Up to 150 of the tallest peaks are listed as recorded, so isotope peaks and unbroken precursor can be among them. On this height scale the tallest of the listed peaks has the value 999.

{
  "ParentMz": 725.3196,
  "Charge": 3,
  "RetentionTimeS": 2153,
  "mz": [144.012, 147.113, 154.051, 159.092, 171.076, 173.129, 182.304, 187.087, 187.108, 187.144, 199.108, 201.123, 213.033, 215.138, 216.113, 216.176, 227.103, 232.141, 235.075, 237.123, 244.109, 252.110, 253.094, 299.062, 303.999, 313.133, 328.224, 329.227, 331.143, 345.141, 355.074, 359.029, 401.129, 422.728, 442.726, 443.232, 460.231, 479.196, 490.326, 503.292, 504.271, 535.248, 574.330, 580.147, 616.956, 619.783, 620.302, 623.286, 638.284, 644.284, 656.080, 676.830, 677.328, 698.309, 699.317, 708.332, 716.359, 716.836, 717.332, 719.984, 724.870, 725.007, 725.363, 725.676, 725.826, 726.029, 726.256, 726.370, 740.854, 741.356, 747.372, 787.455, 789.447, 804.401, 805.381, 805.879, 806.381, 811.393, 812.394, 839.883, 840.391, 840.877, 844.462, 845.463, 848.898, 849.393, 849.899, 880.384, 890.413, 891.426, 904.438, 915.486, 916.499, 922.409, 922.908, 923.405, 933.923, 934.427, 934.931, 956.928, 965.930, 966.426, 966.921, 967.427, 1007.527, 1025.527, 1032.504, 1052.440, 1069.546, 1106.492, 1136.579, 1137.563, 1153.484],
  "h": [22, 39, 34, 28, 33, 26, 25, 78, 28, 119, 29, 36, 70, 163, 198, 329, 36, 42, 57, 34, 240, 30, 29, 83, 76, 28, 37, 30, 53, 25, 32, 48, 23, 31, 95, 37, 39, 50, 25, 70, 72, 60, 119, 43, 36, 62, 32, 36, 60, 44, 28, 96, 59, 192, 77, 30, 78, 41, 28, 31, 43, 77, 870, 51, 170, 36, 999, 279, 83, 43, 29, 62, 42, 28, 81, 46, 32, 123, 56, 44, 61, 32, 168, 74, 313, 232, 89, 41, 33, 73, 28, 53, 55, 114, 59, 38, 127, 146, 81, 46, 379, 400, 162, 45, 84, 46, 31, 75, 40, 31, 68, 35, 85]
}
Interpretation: GWSM(+15.99)SEQSEEYGGGVAAERK
Chance of being right: 0.99
Modifications: oxidation on M4 | Molecular formula: C90H136N26O35S | Precursor mass error: -0.6 ppm | Intensity explained: 42%
Peaks accounted for:
966.426	y18 2+ 13C
965.930	y18 2+
848.898	y16 2+
244.109	b2
849.393	y16 2+ 13C
216.113	a2
844.462	y9
966.921	y18 2+ 13C2
934.427	y18-CH4SO 2+ 13C
933.923	y18-CH4SO 2+
574.330	y5
922.409	y17 2+
676.830	y13 2+
849.899	y16 2+ 13C2
1007.527	y10
740.854	y14 2+
805.381	y15 2+
934.931	y18-CH4SO 2+ 13C2
845.463	y9 13C
504.271	y10 2+
503.292	y4
1136.579	y11
787.455	y8
840.391	y16-NH3 2+
922.908	y17 2+ 13C
677.328	y13 2+ 13C
235.075	internal SM(+15.99)
331.143	b3
956.928	y18-H2O 2+
805.879	y15 2+ 13C
967.427	y18 2+ 13C3
644.284	y18 3+
839.883	y16-H2O 2+
741.356	y14 2+ 13C
147.113	y1
923.405	y17 2+ 13C2
890.413	y17-CH4SO 2+
806.381	y15 2+ 13C2
422.728	y9 2+
313.133	b3-H2O
159.092	imm. W
345.141	internal SEQ

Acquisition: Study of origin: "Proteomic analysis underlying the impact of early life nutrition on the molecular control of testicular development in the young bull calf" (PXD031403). The sample was prepared from Bos taurus. Testis tissue homogenized, digested with PreOmics iST kit; label-free DDA on Q Exactive HF-X with M-Class UPLC, C18 column, 85 min gradient. Sample conditions: material: testes parenchyma. Protease for the digest: trypsin. Which fragmentation method? HCD.